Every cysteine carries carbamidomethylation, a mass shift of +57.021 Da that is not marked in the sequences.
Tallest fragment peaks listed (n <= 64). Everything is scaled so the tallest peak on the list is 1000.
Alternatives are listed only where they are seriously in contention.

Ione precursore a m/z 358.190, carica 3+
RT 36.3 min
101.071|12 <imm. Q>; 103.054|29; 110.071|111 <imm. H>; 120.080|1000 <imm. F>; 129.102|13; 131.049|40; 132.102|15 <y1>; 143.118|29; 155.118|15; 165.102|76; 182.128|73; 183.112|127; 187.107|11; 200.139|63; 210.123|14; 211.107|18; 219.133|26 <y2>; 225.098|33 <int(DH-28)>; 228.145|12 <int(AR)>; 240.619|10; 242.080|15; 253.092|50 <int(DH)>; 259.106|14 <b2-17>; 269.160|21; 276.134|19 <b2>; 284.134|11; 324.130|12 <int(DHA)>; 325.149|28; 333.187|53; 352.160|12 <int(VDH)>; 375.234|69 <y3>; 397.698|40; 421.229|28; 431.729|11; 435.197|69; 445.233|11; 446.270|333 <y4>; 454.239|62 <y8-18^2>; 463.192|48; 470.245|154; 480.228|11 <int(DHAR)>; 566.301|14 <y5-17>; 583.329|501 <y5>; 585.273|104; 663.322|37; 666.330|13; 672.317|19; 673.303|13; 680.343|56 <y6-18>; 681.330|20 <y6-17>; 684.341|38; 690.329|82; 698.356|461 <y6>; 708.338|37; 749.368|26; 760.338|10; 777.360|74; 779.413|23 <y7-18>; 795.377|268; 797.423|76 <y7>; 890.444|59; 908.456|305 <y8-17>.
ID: FQVDHARSL, very strong
Modified residues: none
Elemental formula: C47H73N15O14
Monoisotopic mass: 1071.5461 Da
Cleavages seen: 7 of 8
Neutral mass: 1071.548 Da

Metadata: The sample: organism: Homo sapiens infected with Mycobacterium bovis BCG; strain: THP-1; material: macrophage-like cells (PMA-differentiated); treatment: infection with BCG-GFP; extract: HLA class I-bound peptides (W6/32 immunoprecipitation); fraction: pooled even HPLC fractions. The peptides were analyzed without enzymatic digestion. The mass spectrometer used for acquisition was Orbitrap Fusion Lumos.